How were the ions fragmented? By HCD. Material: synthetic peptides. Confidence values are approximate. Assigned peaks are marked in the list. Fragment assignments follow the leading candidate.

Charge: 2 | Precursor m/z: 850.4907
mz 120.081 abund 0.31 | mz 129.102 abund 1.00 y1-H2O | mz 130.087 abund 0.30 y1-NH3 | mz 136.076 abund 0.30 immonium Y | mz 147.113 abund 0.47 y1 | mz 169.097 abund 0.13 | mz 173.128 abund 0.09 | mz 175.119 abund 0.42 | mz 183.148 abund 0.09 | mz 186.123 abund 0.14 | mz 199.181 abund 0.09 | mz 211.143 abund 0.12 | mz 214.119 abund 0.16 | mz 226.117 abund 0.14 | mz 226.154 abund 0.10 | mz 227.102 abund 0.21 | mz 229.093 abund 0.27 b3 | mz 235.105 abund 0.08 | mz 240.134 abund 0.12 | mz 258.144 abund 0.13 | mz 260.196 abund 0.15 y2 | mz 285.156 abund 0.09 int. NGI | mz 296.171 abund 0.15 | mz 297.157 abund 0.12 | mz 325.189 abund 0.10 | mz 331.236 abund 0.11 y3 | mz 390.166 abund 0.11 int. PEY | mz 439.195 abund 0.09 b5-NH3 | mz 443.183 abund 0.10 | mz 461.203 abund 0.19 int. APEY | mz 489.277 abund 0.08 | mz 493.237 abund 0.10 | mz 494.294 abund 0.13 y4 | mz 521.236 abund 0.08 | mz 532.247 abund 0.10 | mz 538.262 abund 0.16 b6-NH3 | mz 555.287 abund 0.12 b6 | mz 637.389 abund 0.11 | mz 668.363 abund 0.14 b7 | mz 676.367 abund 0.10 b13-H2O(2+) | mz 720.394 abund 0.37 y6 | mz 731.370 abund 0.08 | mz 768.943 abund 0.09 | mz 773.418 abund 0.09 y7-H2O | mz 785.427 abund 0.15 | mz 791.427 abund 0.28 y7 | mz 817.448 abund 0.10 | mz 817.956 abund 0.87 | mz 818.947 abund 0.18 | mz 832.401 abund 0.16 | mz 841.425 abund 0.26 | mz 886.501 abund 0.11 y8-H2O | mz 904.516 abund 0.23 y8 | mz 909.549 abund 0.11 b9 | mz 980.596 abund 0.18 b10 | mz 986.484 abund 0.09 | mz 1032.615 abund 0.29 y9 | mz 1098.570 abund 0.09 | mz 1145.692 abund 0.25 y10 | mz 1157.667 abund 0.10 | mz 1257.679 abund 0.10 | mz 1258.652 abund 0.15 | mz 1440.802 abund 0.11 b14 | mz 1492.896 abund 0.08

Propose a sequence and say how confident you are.
GNGINVLKIAPEYAIK 99%

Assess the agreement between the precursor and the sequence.
From the calculated m/z, 850.4907, an error of 0.0 ppm follows.

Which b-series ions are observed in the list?
b3, b6, b7, b9, b10 and b14.